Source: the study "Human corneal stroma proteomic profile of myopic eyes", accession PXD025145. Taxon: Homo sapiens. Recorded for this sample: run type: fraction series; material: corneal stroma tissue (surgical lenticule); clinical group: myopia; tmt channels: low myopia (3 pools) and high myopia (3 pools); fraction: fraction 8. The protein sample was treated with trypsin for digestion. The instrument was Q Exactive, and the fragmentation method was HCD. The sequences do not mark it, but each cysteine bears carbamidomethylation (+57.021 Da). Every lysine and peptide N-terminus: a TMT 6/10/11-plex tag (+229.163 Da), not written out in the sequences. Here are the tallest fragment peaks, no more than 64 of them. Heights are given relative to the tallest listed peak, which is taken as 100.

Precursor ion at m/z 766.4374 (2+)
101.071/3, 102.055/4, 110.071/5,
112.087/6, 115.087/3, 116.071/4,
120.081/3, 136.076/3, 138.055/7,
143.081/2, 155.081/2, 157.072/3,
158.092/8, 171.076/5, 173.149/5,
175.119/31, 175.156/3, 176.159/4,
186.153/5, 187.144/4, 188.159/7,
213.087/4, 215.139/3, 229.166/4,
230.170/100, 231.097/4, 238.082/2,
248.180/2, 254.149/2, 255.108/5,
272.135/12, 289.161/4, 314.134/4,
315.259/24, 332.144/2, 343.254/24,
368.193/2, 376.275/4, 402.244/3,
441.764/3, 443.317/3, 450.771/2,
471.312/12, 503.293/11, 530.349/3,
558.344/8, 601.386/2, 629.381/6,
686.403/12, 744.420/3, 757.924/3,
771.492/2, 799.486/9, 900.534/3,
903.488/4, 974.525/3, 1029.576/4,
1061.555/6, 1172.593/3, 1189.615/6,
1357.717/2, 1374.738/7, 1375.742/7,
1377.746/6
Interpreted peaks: 175.119: y1+ +R, 289.161: y2+ +N, 402.244: y3+ +L, 503.293: y4+ +T, 903.488: y8+, 974.525: y9+ +A, 1061.555: y10+ +S, 1189.615: y11+ +Q, 343.254: b1+ +I, 471.312: b2+ +Q, 558.344: b3+ +S, 629.381: b4+ +A, 686.403: b5+ +G, 799.486: b6+ +L, 900.534: b7+ +T, 1029.576: b8+ +E, 158.092: y1-NH3+, 272.135: y2-NH3+, 1172.593: y11-NH3+, 315.259: a1+, 443.317: a2+, 530.349: a3+, 601.386: a4+, 771.492: a6+, 757.924: prec-NH3++, 187.144: internal LT-CO, 213.087: internal TE-H2O, 215.139: internal LT, 231.097: internal TE, 314.134: internal TET-H2O, 332.144: internal TET, 101.071: immonium Q, 102.055: immonium E, 112.087: immonium R-NH3, 230.170: intact tag
Matches:
1. IQSAGLTETLNR, probability 99%
Mods: only the fixed ones
Error: +2.2 ppm
Backbone bonds with an ion: 11 of 11
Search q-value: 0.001
Protein: Transforming growth factor-beta-induced protein ig-h3 (TGFBI, Q15582)
Residues: 522-533
Precursor neutral mass: 1530.860 Da
Termini: one end was not made by the enzyme